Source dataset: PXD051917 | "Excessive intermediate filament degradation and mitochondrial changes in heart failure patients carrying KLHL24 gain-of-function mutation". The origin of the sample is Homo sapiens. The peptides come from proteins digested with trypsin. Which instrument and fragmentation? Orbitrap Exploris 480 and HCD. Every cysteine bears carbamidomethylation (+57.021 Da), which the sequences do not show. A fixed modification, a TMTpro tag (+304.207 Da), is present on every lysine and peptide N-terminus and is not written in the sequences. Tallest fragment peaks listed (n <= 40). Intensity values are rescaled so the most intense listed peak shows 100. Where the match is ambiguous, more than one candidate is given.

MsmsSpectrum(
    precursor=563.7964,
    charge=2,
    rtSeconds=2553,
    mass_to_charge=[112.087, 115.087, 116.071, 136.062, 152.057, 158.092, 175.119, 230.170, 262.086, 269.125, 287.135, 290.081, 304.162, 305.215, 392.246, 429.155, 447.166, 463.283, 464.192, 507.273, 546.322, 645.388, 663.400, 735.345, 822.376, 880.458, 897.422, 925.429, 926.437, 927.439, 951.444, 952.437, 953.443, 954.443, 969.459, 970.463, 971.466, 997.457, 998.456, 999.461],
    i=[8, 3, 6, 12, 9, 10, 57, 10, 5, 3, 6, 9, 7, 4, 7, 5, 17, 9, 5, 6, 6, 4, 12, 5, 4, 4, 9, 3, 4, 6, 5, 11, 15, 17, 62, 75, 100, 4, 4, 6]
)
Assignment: SATVCER
How sure: confident, 99%
Formula: C39[13C]7H80N12[15N]2O16S | Monoisotopic mass: 1125.5773 Da | Matched intensity: 28% | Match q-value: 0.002 | Taxon: Homo sapiens | Observed mass: 1125.578 Da
Labelled peaks:
immonium R-NH3	112.087
y1-NH3	158.092
y1	175.119
y2-NH3	287.135
y2	304.162
whole tag	305.215
b1	392.246
y3-NH3	447.166
b2	463.283
y3	464.192
b3-H2O	546.322
b4-H2O	645.388
b4	663.400
y6	735.345